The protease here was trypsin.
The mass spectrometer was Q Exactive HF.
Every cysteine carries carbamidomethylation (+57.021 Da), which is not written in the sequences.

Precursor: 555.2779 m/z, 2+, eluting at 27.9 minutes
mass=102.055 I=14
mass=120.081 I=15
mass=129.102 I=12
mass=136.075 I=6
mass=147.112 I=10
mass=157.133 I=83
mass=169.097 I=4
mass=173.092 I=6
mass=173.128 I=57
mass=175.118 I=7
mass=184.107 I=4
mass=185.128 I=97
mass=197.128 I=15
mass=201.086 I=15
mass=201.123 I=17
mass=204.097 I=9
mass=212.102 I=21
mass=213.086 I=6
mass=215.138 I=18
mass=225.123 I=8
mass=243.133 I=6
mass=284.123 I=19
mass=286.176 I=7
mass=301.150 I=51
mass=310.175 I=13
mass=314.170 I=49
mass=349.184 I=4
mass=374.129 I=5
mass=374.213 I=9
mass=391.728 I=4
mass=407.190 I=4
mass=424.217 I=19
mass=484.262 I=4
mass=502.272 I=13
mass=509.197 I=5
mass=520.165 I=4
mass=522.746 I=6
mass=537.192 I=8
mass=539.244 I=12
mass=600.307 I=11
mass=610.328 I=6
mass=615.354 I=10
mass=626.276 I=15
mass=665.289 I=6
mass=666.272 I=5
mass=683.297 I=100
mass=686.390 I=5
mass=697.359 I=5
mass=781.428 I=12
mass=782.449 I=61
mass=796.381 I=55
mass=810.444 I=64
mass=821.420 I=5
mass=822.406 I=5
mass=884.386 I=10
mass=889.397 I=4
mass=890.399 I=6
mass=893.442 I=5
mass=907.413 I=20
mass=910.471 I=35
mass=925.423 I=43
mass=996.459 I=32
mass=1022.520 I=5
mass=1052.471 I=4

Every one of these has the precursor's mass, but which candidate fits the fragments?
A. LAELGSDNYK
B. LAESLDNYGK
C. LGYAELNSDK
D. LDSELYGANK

The peptide is LAELGSDNYK (A).

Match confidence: very strong, 99%
Assignments:
mz,ion
683.297,y6
185.128,b2
157.133,a2
796.381,y7
314.170,b3
925.423,y8
996.459,y9
907.413,y8-H2O
424.217,y3
215.138,internal EL-CO
626.276,y5
201.086,internal AE
102.055,E immonium
310.175,y2
539.244,y4
129.102,y1-H2O
147.112,y1
225.123,internal EL-H2O
286.176,a3
136.075,Y immonium
665.289,y6-H2O
243.133,internal EL
173.092,internal AE-CO
666.272,y6-NH3
374.129,internal GSDN
407.190,y3-NH3